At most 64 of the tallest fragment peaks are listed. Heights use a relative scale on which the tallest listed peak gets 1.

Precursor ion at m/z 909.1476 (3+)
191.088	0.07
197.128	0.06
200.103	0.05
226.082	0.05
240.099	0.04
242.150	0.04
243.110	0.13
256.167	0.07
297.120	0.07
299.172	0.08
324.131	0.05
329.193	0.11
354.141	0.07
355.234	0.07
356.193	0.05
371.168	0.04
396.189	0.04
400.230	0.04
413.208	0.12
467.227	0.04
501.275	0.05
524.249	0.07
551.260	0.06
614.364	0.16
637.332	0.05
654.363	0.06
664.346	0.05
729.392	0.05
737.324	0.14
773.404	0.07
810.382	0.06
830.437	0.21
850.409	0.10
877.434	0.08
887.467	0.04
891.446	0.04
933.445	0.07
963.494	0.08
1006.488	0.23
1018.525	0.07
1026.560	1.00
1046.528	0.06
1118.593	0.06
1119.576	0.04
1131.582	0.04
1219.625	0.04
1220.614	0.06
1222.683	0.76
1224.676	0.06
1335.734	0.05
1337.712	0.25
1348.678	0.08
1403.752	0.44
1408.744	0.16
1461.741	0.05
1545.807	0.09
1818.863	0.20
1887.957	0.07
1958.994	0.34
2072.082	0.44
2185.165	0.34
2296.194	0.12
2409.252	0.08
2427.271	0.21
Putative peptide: VAQNQLIADNLHADPVPVTDLTAPGR
Estimated probability: 99%
Modifications: none
Molecular formula: C118H193N35O39
Precursor mass error: +0.5 ppm
Matched intensity: 66%
Cleavages seen: 16 of 25
Protein: SURF1-like protein (SRIMR7_31935, A0ABY3Z901)
Residues: 47-72
Species: Streptomyces rimosus
Precursor neutral mass: 2724.421 Da
Fragment matches:
- 197.128: int(PV)
- 200.103: int(AQ)
- 242.150: int(QL)
- 243.110: int(QN)
- 299.172: b3
- 324.131: int(HAD)
- 329.193: y3
- 355.234: int(QLI)
- 356.193: y7-H2O++
- 371.168: int(QNQ)
- 396.189: b4-NH3
- 400.230: y4
- 501.275: y5
- 524.249: b5-NH3
- 614.364: y6
- 637.332: b6-NH3
- 654.363: b6
- 729.392: y7
- 773.404: y15++
- 830.437: y8
- 1026.560: y10
- 1222.683: y12
- 1337.712: y13
- 1408.744: y14
- 1545.807: y15
- 1887.957: y18
- 1958.994: y19
- 2072.082: y20
- 2185.165: y21
- 2296.194: y22-NH3
- 2409.252: y23-H2O
- 2427.271: y23

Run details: Organism: Streptomyces rimosus subsp. rimosus. Recorded for this sample: material: cells. Digestion: trypsin. Source instrument: Q Exactive HF. Where isotope peaks gave a fragment's charge, it was converted to its singly charged m/z.